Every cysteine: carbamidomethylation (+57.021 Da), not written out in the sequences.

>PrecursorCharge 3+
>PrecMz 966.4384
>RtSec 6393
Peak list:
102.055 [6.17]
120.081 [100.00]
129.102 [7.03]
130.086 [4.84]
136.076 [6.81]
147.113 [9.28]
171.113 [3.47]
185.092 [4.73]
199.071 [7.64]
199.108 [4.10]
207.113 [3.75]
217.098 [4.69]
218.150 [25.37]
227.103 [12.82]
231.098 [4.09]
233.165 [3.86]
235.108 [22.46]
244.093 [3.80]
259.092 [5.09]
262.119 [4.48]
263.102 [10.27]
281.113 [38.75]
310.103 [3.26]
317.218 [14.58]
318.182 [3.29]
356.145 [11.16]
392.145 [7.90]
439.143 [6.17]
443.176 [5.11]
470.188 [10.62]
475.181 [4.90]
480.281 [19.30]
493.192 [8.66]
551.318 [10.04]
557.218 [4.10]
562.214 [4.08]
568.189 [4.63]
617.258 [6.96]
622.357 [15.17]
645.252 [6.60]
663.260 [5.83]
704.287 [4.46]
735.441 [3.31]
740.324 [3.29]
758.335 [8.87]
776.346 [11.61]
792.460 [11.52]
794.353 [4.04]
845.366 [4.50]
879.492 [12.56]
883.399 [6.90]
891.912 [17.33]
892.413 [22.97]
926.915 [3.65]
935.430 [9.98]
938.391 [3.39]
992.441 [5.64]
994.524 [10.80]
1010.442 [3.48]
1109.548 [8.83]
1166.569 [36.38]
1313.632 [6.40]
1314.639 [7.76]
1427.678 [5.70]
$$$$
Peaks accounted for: 120.081 = immonium F, 1166.569 = y12, 218.150 = y2, 892.413 = y17^2 isotope, 235.108 = a2, 480.281 = y4, 891.912 = y17^2, 622.357 = y6, 317.218 = y3, 227.103 = int. PE, 879.492 = y9, 776.346 = b7-H2O, 792.460 = y8, 356.145 = int. PEE, 994.524 = y10, 470.188 = int. PEEN, 263.102 = b2, 551.318 = y5, 935.430 = y18^2, 147.113 = y1, 1109.548 = y11, 493.192 = b4, 392.145 = b3, 1314.639 = y13 isotope, 129.102 = y1-H2O, 617.258 = int. PEENF, 883.399 = y17-NH3^2, 136.076 = immonium Y, 1313.632 = y13, 102.055 = immonium E, 663.260 = b6-H2O, 1427.678 = y14, 443.176 = int. SPEE, 259.092 = int. EE, 475.181 = b4-H2O, 130.086 = y1-NH3, 185.092 = int. SP, 262.119 = int. NF, 199.108 = int. PE-CO, 231.098 = int. ET, 562.214 = b5-H2O, 794.353 = b7, 244.093 = int. EN, 926.915 = y18-NH3^2, 1010.442 = b9-H2O, 171.113 = int. GL, 735.441 = y7
ID: N(deam)FETSTLSFSPEENFGDDSGLAAYVAK
Confidence in the match: 99%
Modifications: deamidation on N1
Formula: C128H185N29O48
Theoretical neutral mass: 2896.2927 Da
Precursor error: +0.2 ppm
Explained intensity: 82%
Organism: Homo sapiens
Observed mass: 2896.293 Da
Stretches of unproven order: N1-F2, S5-L7, S8-F9, P11-E13

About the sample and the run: Sample from Homo sapiens. Sample details: method: Q Exactive. Proteins were cut into peptides with trypsin. Fragmentation method: HCD.